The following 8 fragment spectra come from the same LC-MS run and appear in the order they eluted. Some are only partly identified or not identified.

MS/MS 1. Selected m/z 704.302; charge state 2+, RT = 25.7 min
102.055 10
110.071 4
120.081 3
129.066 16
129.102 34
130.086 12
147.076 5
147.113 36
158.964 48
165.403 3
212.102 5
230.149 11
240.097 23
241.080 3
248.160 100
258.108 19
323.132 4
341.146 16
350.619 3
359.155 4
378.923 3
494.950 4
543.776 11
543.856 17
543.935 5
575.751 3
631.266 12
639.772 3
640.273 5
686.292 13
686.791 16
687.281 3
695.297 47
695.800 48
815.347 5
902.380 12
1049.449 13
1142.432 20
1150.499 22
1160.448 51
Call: EQTFSGGTSQDTK with a sodium ion in place of a proton (+21.982 Da); the site is not settled
Confidence in the match: 0.90
Competing matches: none
Species: Homo sapiens
Fragment assignments: 102.055 = a1; 120.081 = imm(F); 129.102 = y1-H2O; 130.086 = y1-NH3; 147.113 = y1; 230.149 = y2-H2O; 240.097 = b2-H2O; 241.080 = b2-NH3; 248.160 = y2; 258.108 = b2; 341.146 = b3-H2O; 359.155 = b3; 575.751 = y11^2+; 631.266 = y12-NH3^2+; 695.297 = p-H2O^2+; 695.800 = p-H2O^2+ isotope; 815.347 = y8; 902.380 = y9; 1049.449 = y10; 1142.432 = b11-H2O; 1150.499 = y11; 1160.448 = b11

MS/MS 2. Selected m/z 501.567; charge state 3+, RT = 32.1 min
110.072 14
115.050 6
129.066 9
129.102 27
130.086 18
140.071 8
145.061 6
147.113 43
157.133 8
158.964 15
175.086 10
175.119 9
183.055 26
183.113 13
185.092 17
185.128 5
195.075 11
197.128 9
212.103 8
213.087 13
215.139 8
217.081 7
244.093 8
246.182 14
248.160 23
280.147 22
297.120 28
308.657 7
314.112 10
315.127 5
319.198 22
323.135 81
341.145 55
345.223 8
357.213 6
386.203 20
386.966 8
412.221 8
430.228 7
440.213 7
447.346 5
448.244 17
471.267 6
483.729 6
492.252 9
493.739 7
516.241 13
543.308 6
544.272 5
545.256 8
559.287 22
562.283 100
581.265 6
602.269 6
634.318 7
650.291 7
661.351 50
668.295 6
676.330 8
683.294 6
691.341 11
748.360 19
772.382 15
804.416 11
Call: LADHGSSSGGGW(ox)EVK
Confidence in the match: 0.70
Competing matches: none
Fragment assignments: 110.072 = imm(H); 129.102 = y1-H2O; 130.086 = y1-NH3; 147.113 = y1; 157.133 = a2; 185.128 = b2; 246.182 = y2; 280.147 = y4-H2O^2+; 308.657 = y5-H2O^2+; 357.213 = y3-H2O; 559.287 = y4-H2O; 581.265 = b6; 602.269 = y12^2+; 634.318 = y5; 650.291 = b7-H2O; 668.295 = b7; 691.341 = y6; 748.360 = y7

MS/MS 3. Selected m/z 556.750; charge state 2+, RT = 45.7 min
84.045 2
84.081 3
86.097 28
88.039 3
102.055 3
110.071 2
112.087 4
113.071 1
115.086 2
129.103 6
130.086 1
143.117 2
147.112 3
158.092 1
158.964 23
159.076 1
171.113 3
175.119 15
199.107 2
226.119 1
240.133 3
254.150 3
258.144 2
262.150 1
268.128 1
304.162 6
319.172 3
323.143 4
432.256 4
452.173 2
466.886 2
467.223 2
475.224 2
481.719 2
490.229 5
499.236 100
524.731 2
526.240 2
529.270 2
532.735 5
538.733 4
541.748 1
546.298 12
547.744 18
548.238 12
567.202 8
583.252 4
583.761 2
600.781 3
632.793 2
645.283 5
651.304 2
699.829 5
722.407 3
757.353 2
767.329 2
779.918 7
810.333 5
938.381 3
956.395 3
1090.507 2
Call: DGLGSDNIGSR, carrying a sodium ion in place of a proton (+21.982 Da) at an undetermined site
Confidence in the match: 0.90
Competing matches: none
Species: Homo sapiens
Fragment assignments: 86.097 = imm(L/I); 88.039 = a1; 112.087 = imm(R-NH3); 143.117 = internal GL-CO; 158.092 = y1-NH3; 171.113 = internal GL; 175.119 = y1; 258.144 = a3; 262.150 = y2; 268.128 = b3-H2O; 319.172 = y3; 432.256 = y4; 452.173 = internal SD(na)NI; 490.229 = y10-H2O^2+; 499.236 = y10^2+; 529.270 = y5-NH3; 546.298 = y5; 547.744 = p-H2O^2+; 548.238 = p-NH3^2+; 567.202 = b6; 810.333 = y8-NH3; 938.381 = b10

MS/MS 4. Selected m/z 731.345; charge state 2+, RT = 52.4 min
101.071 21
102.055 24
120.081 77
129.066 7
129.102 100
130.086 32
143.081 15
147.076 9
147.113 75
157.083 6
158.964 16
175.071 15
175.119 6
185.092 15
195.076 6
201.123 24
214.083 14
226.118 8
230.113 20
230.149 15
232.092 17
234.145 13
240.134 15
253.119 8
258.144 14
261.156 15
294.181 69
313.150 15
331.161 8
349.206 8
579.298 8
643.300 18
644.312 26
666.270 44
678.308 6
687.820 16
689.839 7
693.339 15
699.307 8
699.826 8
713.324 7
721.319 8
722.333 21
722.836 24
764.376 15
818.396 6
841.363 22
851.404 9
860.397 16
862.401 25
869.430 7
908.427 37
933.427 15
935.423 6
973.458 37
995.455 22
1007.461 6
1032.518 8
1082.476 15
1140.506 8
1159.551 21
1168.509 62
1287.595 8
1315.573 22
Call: SSGASVTTQPTEFK with a sodium ion in place of a proton (+21.982 Da) (unlocalised)
Confidence in the match: 0.90
Competing matches: none
Species: Homo sapiens
Fragment assignments: 101.071 = imm(Q); 120.081 = imm(F); 129.066 = internal GA; 129.102 = y1-H2O; 130.086 = y1-NH3; 147.076 = a2; 147.113 = y1; 175.071 = b2; 201.123 = internal VT; 214.083 = b3-H2O; 226.118 = internal QP; 230.113 = internal TQ; 232.092 = b3; 240.134 = internal ASV-H2O; 258.144 = internal ASV; 294.181 = y2; 313.150 = internal TTQ-H2O; 331.161 = internal TTQ; 643.300 = y5; 644.312 = y12^2+; 687.820 = y13^2+; 722.333 = p-H2O^2+; 722.836 = p-NH3^2+; 973.458 = y8; 1140.506 = a12; 1159.551 = y10; 1168.509 = b12; 1315.573 = b13

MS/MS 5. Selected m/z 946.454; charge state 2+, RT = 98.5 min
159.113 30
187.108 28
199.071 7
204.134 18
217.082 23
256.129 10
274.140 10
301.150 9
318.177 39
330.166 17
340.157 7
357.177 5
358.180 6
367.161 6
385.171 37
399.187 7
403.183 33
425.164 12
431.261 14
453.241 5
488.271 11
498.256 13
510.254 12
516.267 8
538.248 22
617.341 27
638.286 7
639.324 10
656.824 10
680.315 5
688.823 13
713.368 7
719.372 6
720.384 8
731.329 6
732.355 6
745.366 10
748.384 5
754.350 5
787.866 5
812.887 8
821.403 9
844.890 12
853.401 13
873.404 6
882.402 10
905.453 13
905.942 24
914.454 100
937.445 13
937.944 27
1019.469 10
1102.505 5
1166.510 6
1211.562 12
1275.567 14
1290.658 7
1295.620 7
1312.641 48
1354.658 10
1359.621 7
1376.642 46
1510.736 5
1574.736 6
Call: no peptide assigned

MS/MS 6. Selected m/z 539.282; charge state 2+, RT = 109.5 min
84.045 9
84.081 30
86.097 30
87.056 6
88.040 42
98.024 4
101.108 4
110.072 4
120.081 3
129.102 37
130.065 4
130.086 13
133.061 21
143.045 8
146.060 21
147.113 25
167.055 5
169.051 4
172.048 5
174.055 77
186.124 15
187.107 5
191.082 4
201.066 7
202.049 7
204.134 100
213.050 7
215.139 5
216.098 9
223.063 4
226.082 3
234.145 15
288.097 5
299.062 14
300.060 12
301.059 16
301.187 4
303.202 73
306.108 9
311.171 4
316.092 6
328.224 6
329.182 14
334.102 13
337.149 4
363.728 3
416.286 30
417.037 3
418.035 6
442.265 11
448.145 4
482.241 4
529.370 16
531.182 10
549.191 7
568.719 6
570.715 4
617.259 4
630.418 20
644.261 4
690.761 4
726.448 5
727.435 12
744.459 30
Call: DW(diox)NTLIVGK
Confidence in the match: 0.90
Competing matches: none
Explained intensity: 67%; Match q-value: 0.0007; Species: Homo sapiens; Order not shown by the fragments: D1-W2
Fragment assignments: 84.081 = imm(K-NH3); 86.097 = imm(L/I); 87.056 = imm(N); 88.040 = a1; 101.108 = imm(K); 129.102 = y1-H2O; 130.086 = y1-NH3; 147.113 = y1; 186.124 = y2-H2O; 187.107 = y2-NH3; 204.134 = y2; 215.139 = internal TL; 216.098 = internal NT; 303.202 = y3; 306.108 = a2; 311.171 = internal NTL-H2O; 316.092 = b2-H2O; 328.224 = internal TLI; 329.182 = internal NTL; 334.102 = b2; 363.728 = y7-H2O^2+; 416.286 = y4; 442.265 = internal NTLI; 448.145 = b3; 529.370 = y5; 531.182 = b4-H2O; 549.191 = b4; 630.418 = y6; 644.261 = b5-H2O; 726.448 = y7-H2O; 727.435 = y7-NH3; 744.459 = y7

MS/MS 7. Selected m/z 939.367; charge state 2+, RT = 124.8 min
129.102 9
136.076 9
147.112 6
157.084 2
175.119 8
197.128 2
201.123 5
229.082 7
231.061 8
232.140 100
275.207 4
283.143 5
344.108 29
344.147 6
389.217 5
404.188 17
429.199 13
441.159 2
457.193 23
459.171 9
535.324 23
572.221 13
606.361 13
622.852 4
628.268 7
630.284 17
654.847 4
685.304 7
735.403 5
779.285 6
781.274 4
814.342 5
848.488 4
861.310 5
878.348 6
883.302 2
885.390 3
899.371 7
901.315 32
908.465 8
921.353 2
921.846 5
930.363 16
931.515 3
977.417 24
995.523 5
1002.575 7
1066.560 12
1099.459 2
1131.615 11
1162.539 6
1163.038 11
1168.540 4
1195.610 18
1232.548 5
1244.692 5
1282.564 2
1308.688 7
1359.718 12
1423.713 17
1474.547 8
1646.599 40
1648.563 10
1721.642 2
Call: GVSGSC(mmts)NIDVVC(mmts)PEGDGR with a sodium ion in place of a proton (+21.982 Da); the site is not settled
Confidence in the match: 0.40
Competing matches: none
Fragment assignments: 129.102 = a2; 175.119 = y1; 232.140 = y2; 283.143 = b4-H2O; 404.188 = y4; 630.284 = y6; 779.285 = y7; 861.310 = y16^2+; 878.348 = y8; 883.302 = b9-H2O; 901.315 = b9; 930.363 = p-H2O^2+; 977.417 = y9; 1099.459 = b11; 1474.547 = b14; 1646.599 = b16; 1721.642 = y16

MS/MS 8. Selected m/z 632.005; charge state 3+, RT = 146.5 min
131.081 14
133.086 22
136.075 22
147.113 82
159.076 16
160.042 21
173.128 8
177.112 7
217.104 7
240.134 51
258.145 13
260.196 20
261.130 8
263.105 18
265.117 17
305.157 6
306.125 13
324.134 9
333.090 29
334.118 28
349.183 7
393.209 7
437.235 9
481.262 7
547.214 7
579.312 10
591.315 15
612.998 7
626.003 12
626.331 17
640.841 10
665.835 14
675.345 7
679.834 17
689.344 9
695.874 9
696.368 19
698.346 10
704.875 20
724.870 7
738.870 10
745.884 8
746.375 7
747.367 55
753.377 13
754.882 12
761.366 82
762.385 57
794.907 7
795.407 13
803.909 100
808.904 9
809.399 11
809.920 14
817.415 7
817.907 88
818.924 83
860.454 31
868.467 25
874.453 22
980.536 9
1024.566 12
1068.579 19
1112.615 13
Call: not identified

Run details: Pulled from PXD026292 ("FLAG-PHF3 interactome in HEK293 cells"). The sample analysed here came from Homo sapiens. Sample details: strain: HEK293T; material: cells (anti-FLAG immunoprecipitate); time: 48 h after transfection; extract: glycine eluate, trypsin digest. Digestion: trypsin. Acquisition: HCD on Q Exactive.